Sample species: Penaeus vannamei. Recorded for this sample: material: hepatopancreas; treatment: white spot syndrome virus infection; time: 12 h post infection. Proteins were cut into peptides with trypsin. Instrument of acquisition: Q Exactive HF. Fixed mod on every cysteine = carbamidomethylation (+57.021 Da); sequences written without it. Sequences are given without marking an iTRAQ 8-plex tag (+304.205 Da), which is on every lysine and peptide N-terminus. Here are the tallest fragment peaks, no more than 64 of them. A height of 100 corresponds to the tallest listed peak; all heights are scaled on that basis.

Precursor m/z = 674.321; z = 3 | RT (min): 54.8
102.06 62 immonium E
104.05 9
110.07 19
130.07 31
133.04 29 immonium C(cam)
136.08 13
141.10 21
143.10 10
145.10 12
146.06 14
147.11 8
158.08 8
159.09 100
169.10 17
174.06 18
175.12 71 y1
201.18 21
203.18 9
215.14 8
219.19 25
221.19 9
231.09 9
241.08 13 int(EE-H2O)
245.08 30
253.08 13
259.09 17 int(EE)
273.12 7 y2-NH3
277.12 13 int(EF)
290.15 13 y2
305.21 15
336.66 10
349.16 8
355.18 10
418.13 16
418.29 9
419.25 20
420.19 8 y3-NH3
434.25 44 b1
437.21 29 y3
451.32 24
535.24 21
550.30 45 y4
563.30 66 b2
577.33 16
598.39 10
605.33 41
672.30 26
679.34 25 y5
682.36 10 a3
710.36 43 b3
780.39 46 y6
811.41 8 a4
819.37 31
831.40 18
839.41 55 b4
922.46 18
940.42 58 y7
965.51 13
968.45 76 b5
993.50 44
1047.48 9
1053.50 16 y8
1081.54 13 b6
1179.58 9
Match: EEFEELCTELFDR - 0.99
Modified residues: only the fixed ones
Calculated mass: 2019.9402 Da
Backbone bonds with an ion: 12 of 12
From protein: Hypoxia up-regulated protein 1 (HYOU, A0A411ASC0)
Protein's organism: Penaeus vannamei
Neutral mass: 2019.941 Da
Order not fixed by the main ion series: none